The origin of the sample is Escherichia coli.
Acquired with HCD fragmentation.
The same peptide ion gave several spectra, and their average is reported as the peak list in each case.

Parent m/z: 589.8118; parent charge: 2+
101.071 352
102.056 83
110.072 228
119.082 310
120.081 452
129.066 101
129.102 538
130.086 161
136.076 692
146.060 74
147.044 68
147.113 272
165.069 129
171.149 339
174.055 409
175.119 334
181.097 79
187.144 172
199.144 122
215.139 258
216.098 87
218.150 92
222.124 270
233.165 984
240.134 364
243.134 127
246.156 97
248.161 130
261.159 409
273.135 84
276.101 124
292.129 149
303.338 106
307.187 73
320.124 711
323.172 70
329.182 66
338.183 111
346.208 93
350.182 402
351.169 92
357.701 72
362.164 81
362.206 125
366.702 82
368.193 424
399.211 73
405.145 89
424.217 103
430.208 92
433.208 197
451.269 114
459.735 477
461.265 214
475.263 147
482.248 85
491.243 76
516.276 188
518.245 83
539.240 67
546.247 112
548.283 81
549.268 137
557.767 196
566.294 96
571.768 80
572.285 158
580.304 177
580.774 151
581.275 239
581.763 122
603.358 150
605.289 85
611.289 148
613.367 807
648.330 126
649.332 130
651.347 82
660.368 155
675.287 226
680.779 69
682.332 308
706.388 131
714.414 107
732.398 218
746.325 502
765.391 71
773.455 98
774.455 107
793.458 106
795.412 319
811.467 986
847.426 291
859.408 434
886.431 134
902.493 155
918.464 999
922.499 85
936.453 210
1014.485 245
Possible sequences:
- FIADEKNVSR [almost certain, 99%]
Modifications: none
Theoretical neutral mass: 1177.6091 Da
Bonds covered: 7 of 9
Labelled peaks: 102.056: imm(E), 120.081: imm(F), 175.119: y1, 233.165: a2, 261.159: b2, 357.701: y6-18^2+, 366.702: y6^2+, 424.217: y7^2+, 459.735: y8^2+, 475.263: y4, 516.276: y9^2+, 603.358: y5, 732.398: y6, 847.426: y7, 918.464: y8